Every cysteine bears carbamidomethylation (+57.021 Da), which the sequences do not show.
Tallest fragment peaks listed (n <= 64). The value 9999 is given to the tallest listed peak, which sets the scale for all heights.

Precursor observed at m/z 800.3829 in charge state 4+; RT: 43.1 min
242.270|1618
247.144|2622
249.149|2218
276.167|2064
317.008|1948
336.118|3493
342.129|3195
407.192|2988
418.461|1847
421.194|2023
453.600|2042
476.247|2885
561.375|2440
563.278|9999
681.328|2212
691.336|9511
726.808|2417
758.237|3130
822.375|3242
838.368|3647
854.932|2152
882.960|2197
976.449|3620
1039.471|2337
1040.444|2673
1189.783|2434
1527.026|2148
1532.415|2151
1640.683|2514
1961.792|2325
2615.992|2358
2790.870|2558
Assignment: YGDVFVVSGDLAQKPVAPEDAAM(+15.99)MQSAETR [0.50] / YGDVFVVSGDLAQKPVAPEDAAMM(+15.99)QSAETR [0.40]
Observed mass: 3197.502 Da
Ions assigned, taking the likeliest candidate:
247.144  int. VF
276.167  y2
336.118  b3
342.129  int. PED
476.247  y4
563.278  y5
681.328  b6
691.336  y6
726.808  y13²⁺
822.375  y7
976.449  y9-CH4SO
1039.471  b10
1040.444  y9

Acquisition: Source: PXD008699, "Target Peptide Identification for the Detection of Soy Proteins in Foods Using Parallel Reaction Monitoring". Sample: Glycine max. Conditions of this sample: material: seed (soy ingredient); extract: Tris-HCl urea DTT PVPP buffer, tryptic digest. enzyme=trypsin. Spectra were recorded on Q Exactive using HCD fragmentation.